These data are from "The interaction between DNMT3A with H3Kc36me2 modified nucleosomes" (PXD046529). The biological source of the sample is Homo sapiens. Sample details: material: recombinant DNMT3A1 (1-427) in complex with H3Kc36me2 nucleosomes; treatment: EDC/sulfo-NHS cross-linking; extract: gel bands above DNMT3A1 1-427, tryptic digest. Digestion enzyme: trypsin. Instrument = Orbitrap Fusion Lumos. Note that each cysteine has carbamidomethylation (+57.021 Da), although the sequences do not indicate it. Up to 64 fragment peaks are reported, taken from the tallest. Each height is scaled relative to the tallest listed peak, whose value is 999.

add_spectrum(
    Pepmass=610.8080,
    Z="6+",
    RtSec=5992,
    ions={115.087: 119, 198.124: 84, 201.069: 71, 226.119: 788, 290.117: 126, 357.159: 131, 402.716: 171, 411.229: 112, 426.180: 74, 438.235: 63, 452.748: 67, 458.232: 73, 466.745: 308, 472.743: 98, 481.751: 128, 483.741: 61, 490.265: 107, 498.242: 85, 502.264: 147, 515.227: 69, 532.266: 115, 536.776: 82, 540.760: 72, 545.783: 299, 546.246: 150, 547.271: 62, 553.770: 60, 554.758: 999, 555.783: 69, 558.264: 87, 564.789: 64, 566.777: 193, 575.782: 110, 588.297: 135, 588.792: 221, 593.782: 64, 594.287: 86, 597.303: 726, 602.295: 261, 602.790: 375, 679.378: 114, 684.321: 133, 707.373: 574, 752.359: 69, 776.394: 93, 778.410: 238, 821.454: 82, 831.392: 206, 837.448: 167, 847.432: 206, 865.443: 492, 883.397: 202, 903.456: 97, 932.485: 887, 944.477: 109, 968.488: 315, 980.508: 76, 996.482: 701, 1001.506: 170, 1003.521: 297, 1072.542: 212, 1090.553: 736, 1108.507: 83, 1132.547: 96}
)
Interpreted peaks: none made
Peptide candidates: no confident match
Precursor neutral mass: 3658.804 Da